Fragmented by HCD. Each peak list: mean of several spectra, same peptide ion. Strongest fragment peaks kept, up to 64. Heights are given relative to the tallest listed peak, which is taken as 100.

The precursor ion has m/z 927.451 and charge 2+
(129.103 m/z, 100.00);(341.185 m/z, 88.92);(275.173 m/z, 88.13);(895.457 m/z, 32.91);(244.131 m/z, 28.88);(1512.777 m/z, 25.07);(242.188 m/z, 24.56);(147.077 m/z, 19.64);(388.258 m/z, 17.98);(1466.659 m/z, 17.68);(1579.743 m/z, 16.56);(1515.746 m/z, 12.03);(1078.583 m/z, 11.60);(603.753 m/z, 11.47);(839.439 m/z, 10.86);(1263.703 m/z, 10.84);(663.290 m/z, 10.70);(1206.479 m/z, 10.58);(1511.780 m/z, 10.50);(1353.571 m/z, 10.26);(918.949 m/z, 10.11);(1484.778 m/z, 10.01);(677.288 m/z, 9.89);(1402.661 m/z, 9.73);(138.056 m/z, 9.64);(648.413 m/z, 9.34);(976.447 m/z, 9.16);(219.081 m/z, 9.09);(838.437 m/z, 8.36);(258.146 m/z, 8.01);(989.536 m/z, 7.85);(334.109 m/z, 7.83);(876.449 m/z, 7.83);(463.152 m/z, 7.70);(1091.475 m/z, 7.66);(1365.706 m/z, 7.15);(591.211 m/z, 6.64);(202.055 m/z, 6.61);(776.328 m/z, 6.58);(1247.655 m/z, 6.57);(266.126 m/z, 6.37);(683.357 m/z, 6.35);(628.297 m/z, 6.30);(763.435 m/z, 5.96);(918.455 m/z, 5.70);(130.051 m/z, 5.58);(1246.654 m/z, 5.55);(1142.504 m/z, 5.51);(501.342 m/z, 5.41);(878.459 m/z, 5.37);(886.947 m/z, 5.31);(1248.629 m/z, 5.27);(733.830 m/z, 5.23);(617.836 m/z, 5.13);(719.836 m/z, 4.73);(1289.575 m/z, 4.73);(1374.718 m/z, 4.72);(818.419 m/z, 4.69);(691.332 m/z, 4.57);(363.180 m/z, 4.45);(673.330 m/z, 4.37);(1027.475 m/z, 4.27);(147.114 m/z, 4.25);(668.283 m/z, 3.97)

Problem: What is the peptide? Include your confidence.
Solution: AM(ox)DEQGKSLDDFLIKQ
Match probability: 99%

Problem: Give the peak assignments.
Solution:
275.173 → y(2)
895.457 → p-CH4SO++
242.188 → int. IK
147.077 → y(1)
388.258 → y(3)
1466.659 → b(13)
1579.743 → b(14)
1515.746 → b(14)-CH4SO
1078.583 → y(9)
603.753 → b(11)++
1263.703 → y(11)
1353.571 → b(12)
918.949 → p-NH3++
677.288 → b(12)++
1402.661 → b(13)-CH4SO
648.413 → y(5)
976.447 → b(9)
219.081 → b(2)
258.146 → y(2)-NH3
334.109 → b(3)
463.152 → b(4)
1091.475 → b(10)
591.211 → b(5)
776.328 → b(7)
763.435 → y(6)
918.455 → p-H2O++
130.051 → y(1)-NH3
1142.504 → b(11)-CH4SO
501.342 → y(4)
878.459 → y(7)
733.830 → b(13)++
1289.575 → b(12)-CH4SO
818.419 → y(14)++
1027.475 → b(10)-CH4SO
668.283 → b(12)-H2O++

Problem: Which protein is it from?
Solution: DNA-binding protein H-NS (hns, P0ACF8), residues 122 to 137.